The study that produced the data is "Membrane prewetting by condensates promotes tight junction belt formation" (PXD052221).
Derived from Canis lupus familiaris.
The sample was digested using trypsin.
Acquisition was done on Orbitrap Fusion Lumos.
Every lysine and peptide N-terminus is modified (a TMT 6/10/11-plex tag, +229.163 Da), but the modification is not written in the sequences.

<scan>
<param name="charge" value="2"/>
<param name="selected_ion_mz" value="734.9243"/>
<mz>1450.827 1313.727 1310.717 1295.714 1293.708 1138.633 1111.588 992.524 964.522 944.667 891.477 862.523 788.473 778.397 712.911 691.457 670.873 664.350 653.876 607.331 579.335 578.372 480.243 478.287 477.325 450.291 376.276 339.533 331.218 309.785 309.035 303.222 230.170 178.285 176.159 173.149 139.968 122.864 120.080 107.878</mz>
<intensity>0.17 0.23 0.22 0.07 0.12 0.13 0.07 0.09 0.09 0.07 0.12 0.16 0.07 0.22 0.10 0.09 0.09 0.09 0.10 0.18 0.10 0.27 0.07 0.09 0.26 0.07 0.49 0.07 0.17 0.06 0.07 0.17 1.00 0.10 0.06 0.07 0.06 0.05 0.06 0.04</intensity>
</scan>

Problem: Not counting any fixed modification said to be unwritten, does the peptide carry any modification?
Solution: None to report.

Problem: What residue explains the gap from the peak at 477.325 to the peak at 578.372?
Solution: The gap comes to 101.047. The residue that fits is threonine (T), residue mass 101.048.

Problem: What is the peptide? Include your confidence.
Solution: TFEGNLTTK
Est. probability: 0.99
Other candidates: -

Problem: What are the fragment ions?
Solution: {"y1": 376.276, "y2": 477.325, "y3": 578.372, "y4": 691.457, "y6": 862.523, "y8": 1138.633, "b1": 331.218, "b2": 478.287, "b3": 607.331, "b4": 664.350, "b5": 778.397, "b6": 891.477, "b7": 992.524, "y5-NH3": 788.473, "a1": 303.222, "a2": 450.291, "a3": 579.335, "imm. F": 120.080, "intact tag": 230.170}

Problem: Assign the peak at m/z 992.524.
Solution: The ion at m/z 992.524 is b7, corresponding to the first 7 residues (TFEGNLT), charge 1+.

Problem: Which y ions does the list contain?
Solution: y1, y2, y3, y4, y6 and y8.

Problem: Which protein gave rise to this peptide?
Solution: Pre-mRNA-processing-splicing factor 8 (PRPF8, A0A8C0NBM6), residues 1793 to 1801.

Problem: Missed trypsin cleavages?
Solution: There are none.